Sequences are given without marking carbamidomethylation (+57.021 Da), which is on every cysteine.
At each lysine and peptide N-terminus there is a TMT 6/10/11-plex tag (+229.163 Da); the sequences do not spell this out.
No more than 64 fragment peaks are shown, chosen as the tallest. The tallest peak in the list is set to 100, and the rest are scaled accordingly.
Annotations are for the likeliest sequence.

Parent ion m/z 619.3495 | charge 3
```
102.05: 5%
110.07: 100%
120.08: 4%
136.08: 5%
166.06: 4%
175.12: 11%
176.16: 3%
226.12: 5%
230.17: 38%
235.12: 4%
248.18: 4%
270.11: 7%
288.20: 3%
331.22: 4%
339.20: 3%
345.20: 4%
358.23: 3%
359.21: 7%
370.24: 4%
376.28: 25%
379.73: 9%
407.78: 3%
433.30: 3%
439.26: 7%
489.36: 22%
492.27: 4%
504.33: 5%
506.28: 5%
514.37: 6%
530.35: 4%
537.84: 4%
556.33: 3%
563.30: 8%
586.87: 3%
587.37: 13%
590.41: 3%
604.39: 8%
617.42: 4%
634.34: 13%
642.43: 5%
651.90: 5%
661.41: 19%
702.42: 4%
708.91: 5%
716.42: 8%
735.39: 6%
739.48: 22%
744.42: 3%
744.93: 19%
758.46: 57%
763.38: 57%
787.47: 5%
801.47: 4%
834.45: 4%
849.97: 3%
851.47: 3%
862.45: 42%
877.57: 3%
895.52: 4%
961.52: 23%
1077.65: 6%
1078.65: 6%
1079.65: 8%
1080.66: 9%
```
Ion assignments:
m/z 376.28: y_1
m/z 489.36: y_2
m/z 604.39: y_3
m/z 661.41: y_4
m/z 758.46: y_5
m/z 379.73: y_5++
m/z 895.52: y_6
m/z 345.20: b_1
m/z 492.27: b_2
m/z 563.30: b_3
m/z 634.34: b_4
m/z 763.38: b_5
m/z 862.45: b_6
m/z 961.52: b_7
m/z 439.26: y_6-H2O++
m/z 735.39: a_5
m/z 834.45: a_6
m/z 235.12: internal HP
m/z 270.11: internal PGD
m/z 102.05: immonium E
m/z 110.07: immonium H
m/z 120.08: immonium F
m/z 230.17: tag ion
Candidate: DFAAEVVHPGDLK
Posterior probability: 99%
Competing matches: none in contention
Modified residues: only the fixed ones | Molecular formula: C79[13C]8H136N18[15N]2O24 | Monoisotopic mass: 1855.0245 Da | Mass error: +1.1 ppm | Cleavages seen: 12 of 12 | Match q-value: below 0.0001 | Species: Rattus norvegicus | Precursor neutral mass: 1855.027 Da | Order not fixed by the main ion series: none

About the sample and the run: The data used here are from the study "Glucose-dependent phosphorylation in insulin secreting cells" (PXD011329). Sampled organism(s): Rattus norvegicus. Digested with trypsin. Analysis was carried out on LTQ Orbitrap Elite.